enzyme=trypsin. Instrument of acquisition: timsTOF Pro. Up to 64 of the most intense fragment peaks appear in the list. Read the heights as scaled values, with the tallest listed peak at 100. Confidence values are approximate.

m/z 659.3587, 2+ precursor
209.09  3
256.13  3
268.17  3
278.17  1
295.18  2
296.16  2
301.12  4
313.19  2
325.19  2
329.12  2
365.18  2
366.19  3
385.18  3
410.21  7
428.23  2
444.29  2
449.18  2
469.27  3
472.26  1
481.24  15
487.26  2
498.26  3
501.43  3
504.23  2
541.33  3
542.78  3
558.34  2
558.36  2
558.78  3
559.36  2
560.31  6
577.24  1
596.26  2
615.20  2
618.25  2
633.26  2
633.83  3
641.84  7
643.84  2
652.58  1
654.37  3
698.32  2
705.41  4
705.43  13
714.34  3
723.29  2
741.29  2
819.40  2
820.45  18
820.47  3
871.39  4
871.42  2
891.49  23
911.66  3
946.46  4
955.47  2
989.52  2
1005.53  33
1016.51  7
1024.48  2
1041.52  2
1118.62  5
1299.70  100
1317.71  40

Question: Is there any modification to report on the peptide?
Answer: None.

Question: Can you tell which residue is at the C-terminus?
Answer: Lysine, i.e. K.

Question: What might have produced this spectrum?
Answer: QALNADFQGLIK 99%

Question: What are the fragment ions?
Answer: [(1317.71, "parent"), (1005.53, "y9"), (891.49, "y8"), (481.24, "b5-NH3"), (705.43, "y6"), (410.21, "b4-NH3"), (1118.62, "y10"), (301.12, "int. NAD"), (871.39, "b8-NH3"), (541.33, "y5-NH3"), (498.26, "b5"), (820.47, "y7"), (295.18, "b3-H2O"), (596.26, "b6-NH3"), (313.19, "b3"), (296.16, "b3-NH3"), (558.36, "y5")]